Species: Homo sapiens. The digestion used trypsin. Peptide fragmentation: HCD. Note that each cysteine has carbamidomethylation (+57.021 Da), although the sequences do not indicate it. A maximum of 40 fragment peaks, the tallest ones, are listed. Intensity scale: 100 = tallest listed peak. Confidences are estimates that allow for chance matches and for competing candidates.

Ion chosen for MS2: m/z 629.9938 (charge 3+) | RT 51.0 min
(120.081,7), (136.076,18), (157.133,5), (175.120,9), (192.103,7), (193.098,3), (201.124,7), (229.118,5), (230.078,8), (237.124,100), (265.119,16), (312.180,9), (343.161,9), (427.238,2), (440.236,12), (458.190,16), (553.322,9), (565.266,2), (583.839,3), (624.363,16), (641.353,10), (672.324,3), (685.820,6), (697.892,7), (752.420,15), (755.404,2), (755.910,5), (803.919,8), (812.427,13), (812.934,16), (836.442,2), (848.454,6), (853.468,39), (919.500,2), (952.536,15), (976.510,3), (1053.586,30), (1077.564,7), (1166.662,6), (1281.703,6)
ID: TYNN(deam)LDITVTQALQHR (80%); else TYN(deam)NLDITVTQALQHR (15%)
The site of the modification is ambiguous.
Source protein: 5'-AMP-activated protein kinase subunit gamma-2 (PRKAG2, Q9UGJ0)
Location: 486-501
Protein's organism: Homo sapiens
Precursor neutral mass: 1886.960 Da
Interpreted peaks (top candidate): a2 at 237.124, y7 at 853.468, y9 at 1053.586, imm. Y at 136.076, internal NN(deam)LD at 458.190, y5 at 624.363, y14^2+ M+1 at 812.934, b2 at 265.119, y6 at 752.420, y8 at 952.536, y14^2+ at 812.427, y3 at 440.236, y11^2+ at 641.353, y1 at 175.120, y4 at 553.322, internal NN(deam)L at 343.161, y2 at 312.180, internal NN(deam) at 230.078, y14-17^2+ at 803.919, y12^2+ at 697.892, internal TV at 201.124, y10 at 1166.662, y11 at 1281.703, internal N(deam)L at 229.118, y10^2+ at 583.839, y7^2+ at 427.238, y13^2+ at 755.404, y7-17 at 836.442